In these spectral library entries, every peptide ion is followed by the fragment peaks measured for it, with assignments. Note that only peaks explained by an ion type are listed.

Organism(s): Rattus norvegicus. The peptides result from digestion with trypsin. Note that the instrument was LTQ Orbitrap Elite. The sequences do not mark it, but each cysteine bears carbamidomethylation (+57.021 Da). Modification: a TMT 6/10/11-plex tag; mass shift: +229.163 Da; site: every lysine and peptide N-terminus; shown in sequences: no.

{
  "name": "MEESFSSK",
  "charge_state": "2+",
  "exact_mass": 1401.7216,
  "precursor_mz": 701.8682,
  "mz": [102.055, 120.081, 230.170, 333.216, 361.210, 376.276, 462.258, 463.307, 490.252, 550.339, 591.299, 619.297, 678.335, 692.861, 697.406, 706.329, 784.440, 825.402, 835.380, 853.396, 912.436, 913.484, 922.418, 940.429, 999.471, 1009.450, 1027.465, 1042.527],
  "intensity": [2.2, 1.9, 100.0, 13.0, 13.7, 22.5, 7.3, 12.5, 16.4, 15.6, 5.9, 13.2, 2.5, 10.5, 7.4, 13.0, 18.0, 6.3, 2.5, 9.3, 2.3, 9.5, 1.9, 7.2, 2.2, 1.9, 5.2, 10.6],
  "assignment": ["imm. E", "imm. F", "cleaved tag", "a1", "b1", "y1", "a2", "y2", "b2", "y3", "a3", "b3", "a4", "precursor-H2O²⁺", "y4", "b4", "y5", "a5", "b5-H2O", "b5", "a6", "y6", "b6-H2O", "b6", "a7", "b7-H2O", "b7", "y7"]
}
Conf.: confident, 99%

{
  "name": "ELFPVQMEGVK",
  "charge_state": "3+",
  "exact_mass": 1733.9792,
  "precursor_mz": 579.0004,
  "mz": [101.071, 102.055, 104.053, 120.081, 230.170, 261.091, 325.188, 359.213, 376.276, 444.303, 472.297, 475.347, 532.366, 591.375, 619.365, 643.401, 661.410, 716.422, 792.449, 815.487, 943.554],
  "intensity": [15.2, 13.6, 9.4, 16.6, 24.1, 5.4, 4.7, 15.4, 42.8, 5.1, 30.6, 8.9, 34.5, 7.2, 100.0, 5.3, 22.1, 6.1, 15.1, 32.0, 11.1],
  "assignment": ["imm. Q", "imm. E", "imm. M", "imm. F", "cleaved tag", "int. ME", "int. PVQ", "b1", "y1", "a2", "b2", "y2", "y3", "a3", "b3", "y4-H2O", "y4", "b4", "y5", "b5", "b6"]
}
Conf.: confident, 99%